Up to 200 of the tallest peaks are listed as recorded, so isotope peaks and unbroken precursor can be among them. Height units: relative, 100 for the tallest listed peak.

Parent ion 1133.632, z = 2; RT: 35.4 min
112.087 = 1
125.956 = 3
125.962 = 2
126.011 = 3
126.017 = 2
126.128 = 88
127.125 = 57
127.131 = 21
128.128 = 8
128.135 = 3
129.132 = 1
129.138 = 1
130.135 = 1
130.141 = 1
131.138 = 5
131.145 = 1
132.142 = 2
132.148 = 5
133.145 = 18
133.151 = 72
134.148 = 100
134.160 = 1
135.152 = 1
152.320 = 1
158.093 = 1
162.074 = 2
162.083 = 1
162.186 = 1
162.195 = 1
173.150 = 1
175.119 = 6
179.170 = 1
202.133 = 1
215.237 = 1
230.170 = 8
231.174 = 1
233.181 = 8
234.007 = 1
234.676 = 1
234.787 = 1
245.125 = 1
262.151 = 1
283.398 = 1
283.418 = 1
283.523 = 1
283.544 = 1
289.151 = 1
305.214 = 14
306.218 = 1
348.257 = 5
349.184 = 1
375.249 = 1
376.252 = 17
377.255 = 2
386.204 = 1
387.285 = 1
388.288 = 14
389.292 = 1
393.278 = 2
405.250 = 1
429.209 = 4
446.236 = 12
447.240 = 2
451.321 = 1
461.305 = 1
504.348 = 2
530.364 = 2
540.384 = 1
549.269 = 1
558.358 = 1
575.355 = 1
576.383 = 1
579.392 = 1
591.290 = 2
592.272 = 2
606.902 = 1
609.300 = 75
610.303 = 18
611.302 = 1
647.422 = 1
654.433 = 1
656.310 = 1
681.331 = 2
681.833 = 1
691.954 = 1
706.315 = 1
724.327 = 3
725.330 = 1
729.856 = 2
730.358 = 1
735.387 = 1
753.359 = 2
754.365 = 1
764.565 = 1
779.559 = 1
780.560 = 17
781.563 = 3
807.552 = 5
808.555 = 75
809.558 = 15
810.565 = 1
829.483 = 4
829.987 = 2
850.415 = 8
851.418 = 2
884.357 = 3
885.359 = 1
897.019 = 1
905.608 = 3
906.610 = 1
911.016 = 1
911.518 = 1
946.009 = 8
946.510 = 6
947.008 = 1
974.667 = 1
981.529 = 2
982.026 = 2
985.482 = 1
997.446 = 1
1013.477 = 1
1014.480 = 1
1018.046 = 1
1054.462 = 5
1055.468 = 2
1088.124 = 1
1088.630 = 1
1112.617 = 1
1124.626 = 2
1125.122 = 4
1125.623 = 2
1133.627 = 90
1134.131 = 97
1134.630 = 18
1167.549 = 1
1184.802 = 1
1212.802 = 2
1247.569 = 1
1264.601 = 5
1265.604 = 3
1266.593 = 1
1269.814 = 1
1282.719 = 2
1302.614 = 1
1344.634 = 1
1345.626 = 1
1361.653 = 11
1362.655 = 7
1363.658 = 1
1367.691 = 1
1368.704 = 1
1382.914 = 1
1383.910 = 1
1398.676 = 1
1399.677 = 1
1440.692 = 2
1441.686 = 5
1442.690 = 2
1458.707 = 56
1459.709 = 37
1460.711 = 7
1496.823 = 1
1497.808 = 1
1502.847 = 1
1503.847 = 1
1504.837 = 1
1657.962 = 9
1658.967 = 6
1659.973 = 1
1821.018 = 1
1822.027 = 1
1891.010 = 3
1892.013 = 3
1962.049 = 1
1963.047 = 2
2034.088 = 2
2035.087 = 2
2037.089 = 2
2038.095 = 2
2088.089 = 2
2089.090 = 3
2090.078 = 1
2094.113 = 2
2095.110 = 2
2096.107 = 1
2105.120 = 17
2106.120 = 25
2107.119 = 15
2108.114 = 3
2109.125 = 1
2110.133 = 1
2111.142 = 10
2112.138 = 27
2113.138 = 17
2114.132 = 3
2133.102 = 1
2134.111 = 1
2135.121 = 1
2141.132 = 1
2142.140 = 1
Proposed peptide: (tmtpro)-AK(tmtpro)PPPLGLC(cam)DYPSSR
How sure: high
Mods: a TMTpro tag on the N-terminus, a TMTpro tag on K2 and carbamidomethylation on C9 | Elemental formula: C89[13C]14H166N22[15N]4O28S | Theoretical neutral mass: 2265.2437 Da | Matched intensity: 81% | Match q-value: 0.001 | Protein's organism: Homo sapiens | Observed mass: 2265.249 Da | Order taken from the database: none
Peaks accounted for:
112.087  Imm-R-NH3
126.128  reporter ion
127.125  reporter ion
127.131  reporter ion
128.128  reporter ion
128.135  reporter ion
129.132  reporter ion
129.138  reporter ion
130.135  reporter ion
130.141  reporter ion
131.138  reporter ion
131.145  reporter ion
132.142  reporter ion
132.148  reporter ion
133.145  reporter ion
133.151  reporter ion
134.148  reporter ion
134.160  reporter ion
135.152  reporter ion
158.093  y1-NH3
175.119  y1
245.125  y2-NH3
262.151  y2
305.214  cleaved tag
306.218  cleaved tag iso1
348.257  a1
349.184  y3
376.252  b1
377.255  b1 iso1
405.250  int. PPPL
429.209  y4-NH3
446.236  y4
447.240  y4 iso1
530.364  int. K(tmtpro)P
575.355  int. PPPLGL
591.290  y5-H2O
592.272  y5-NH3
609.300  y5
610.303  y5 iso1
611.302  y5 iso2
656.310  int. PLGLC(cam)D
681.331  y12++
681.833  y12++ iso1
691.954  b8++
706.315  y6-H2O
724.327  y6
725.330  y6 iso1
729.856  y13++
730.358  y13++ iso1
780.560  a2
781.563  a2 iso1
808.555  b2
809.558  b2 iso1
810.565  b2 iso2
829.483  b10++
829.987  b10++ iso1
884.357  y7
885.359  y7 iso1
905.608  b3
906.610  b3 iso1
911.016  b11++
911.518  b11++ iso1
946.009  y14++
946.510  y14++ iso1
947.008  y14++ iso2
997.446  y8
1054.462  y9
1055.468  y9 iso1
1124.626  parent-H2O++
1125.122  parent-NH3++
1125.623  parent-NH3++ iso1
1133.627  parent++
1134.131  parent++ iso1
1134.630  parent++ iso2
1167.549  y10
1184.802  a6
1212.802  b6
1247.569  y11-NH3
1264.601  y11
1265.604  y11 iso1
1269.814  b7
1344.634  y12-NH3
1345.626  y12-NH3 iso1
1361.653  y12
1362.655  y12 iso1
1363.658  y12 iso2
1382.914  b8
1383.910  b8 iso1
1440.692  y13-H2O
1441.686  y13-NH3
1442.690  y13-NH3 iso1
1458.707  y13
1459.709  y13 iso1
1460.711  y13 iso2
1657.962  b10
1658.967  b10 iso1
1659.973  b10 iso2
1821.018  b11
1822.027  b11 iso1
1891.010  y14
1892.013  y14 iso1

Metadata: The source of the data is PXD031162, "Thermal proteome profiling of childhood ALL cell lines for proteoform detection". The sample derives from Homo sapiens. Cleavage enzyme: trypsin. Acquired on Q Exactive HF with HCD.